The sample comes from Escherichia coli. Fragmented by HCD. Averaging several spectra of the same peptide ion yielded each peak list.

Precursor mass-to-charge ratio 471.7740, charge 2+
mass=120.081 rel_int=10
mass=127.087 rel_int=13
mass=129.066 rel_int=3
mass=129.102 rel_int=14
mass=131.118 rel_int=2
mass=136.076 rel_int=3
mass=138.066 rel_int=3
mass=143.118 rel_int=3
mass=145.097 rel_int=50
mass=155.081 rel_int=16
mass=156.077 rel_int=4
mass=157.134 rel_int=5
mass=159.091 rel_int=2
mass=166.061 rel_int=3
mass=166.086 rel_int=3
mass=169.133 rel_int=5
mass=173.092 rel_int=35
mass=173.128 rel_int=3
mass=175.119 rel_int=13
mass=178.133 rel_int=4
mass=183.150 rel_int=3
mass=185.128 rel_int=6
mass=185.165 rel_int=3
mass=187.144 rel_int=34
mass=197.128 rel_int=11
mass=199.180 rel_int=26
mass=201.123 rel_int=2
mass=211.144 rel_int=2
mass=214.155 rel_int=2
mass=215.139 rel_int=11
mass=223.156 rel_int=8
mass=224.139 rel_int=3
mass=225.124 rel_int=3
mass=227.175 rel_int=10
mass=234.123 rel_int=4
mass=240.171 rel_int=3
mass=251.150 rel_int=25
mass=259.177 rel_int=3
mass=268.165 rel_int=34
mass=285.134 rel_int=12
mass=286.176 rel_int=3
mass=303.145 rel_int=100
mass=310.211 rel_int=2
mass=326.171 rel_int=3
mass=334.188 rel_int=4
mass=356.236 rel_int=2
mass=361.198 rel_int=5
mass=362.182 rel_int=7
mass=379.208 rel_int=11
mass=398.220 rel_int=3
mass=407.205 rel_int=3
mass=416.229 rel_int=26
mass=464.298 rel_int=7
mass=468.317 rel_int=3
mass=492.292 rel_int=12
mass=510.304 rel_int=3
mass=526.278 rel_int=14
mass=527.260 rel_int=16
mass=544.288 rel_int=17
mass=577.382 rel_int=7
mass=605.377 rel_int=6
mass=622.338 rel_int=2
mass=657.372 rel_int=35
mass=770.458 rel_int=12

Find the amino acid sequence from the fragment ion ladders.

Neutral precursor mass: 941.533 Da, from m/z 471.7740 at charge 2+.

The y ladder begins at 19.018 (water plus a proton) and is read from the C-terminus:
y1 166.086: +147.068 = F
y2 303.145: +137.059 = H
y3 416.229: +113.084 = L/I
y4 544.288: +128.059 = Q
y5 657.372: +113.084 = L/I
y6 770.458: +113.086 = L/I
The whole peptide (MH+) lies 172.08 above the last y ion, matching possibly A + T (order not shown)

Stepping through the b ions from the N-terminus, beginning from a proton (1.007):
b2 173.092: +172.085 = possibly A + T (order not shown)
b3 286.176: +113.084 = L/I

Combined: <gap 172.085>LLQLHF. These steps give only the mass of each gap. Mass does not tell L from I, so L stands for either.

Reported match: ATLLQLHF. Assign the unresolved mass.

AT accounts for the 172.085 gap (calc. 172.085).
Its calculated mass is 941.533 Da, and the precursor gives 941.533.

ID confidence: confident, 99%
Fragment matches: 166.086 = y(1) +F, 303.145 = y(2) +H, 416.229 = y(3) +L, 544.288 = y(4) +Q, 657.372 = y(5) +L, 770.458 = y(6) +L, 173.092 = b(2) +AT, 286.176 = b(3) +L, 285.134 = y(2)-H2O, 398.220 = y(3)-H2O, 526.278 = y(4)-H2O, 527.260 = y(4)-NH3, 155.081 = b(2)-H2O, 268.165 = b(3)-H2O, 145.097 = a(2), 187.144 = internal-TL-CO, 197.128 = internal-TL-H2O, 199.180 = internal-LL-CO, 215.139 = internal-TL, 223.156 = internal-LH-CO, 227.175 = internal-LL, 251.150 = internal-LH, 379.208 = internal-QLH, 468.317 = internal-LLQL, 492.292 = internal-LQLH, 120.081 = imm(F)